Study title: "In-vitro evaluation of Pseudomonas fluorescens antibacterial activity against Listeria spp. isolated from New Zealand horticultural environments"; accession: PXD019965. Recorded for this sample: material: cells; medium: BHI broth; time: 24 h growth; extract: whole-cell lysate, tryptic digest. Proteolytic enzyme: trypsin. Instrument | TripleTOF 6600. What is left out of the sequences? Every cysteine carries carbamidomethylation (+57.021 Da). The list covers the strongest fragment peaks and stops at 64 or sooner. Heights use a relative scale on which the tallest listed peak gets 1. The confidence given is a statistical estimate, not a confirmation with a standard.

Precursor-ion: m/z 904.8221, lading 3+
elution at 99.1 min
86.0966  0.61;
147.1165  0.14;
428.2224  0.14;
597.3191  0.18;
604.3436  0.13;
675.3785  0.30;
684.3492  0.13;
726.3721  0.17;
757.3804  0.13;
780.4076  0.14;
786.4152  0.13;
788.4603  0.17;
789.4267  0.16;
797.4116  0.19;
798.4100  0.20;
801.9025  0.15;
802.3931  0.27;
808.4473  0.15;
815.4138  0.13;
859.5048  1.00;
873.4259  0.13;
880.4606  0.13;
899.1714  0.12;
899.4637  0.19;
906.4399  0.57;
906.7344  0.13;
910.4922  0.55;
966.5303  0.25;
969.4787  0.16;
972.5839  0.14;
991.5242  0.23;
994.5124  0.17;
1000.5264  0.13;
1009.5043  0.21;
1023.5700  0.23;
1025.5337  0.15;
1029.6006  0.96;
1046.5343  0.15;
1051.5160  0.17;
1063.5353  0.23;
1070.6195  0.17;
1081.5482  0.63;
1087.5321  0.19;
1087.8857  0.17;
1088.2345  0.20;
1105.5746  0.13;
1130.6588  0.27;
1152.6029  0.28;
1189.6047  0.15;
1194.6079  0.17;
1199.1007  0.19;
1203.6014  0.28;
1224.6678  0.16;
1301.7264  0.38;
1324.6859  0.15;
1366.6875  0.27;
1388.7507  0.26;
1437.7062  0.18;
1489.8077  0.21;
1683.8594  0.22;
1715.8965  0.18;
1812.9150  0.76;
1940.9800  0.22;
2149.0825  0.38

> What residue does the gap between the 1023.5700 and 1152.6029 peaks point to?
Gap of 129.0329 observed, consistent with residue mass 129.0426 for glutamate (E).

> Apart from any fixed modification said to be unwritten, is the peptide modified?
No reportable modification.

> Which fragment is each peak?
604.3436,y6
675.3785,y7 +A
788.4603,y8 +L
859.5048,y9 +A
972.5839,y10 +I
1029.6006,y11 +G
1130.6588,y12 +T
1301.7264,y14 +GN
1388.7507,y15 +S
1489.8077,y16 +T
797.4116,b8
910.4922,b9 +L
1023.5700,b10 +I
1152.6029,b11 +E
1324.6859,b13 +AT
1683.8594,b17
1000.5264,y21-NH3++
726.3721,b15-NH3++
1046.5343,b22-NH3++
597.3191,internal PGDTLI
86.0966,L/I immonium
798.4100,b8 iso1

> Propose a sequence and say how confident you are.
GQIKPGDTLIEATSGNTGIALAMAAAIK - 99%

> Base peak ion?
The m/z 859.5048 peak is y9, meaning the last 9 residues (ALAMAAAIK), charge 1+.

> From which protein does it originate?
Cysteine synthase (DL347_11730, A0A5E7FYF3), residues 60 to 87 (not unique: other genes encoding it, 6).

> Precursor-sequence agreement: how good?
The calculated value is m/z 904.8249, and the resulting error is -3.1 ppm.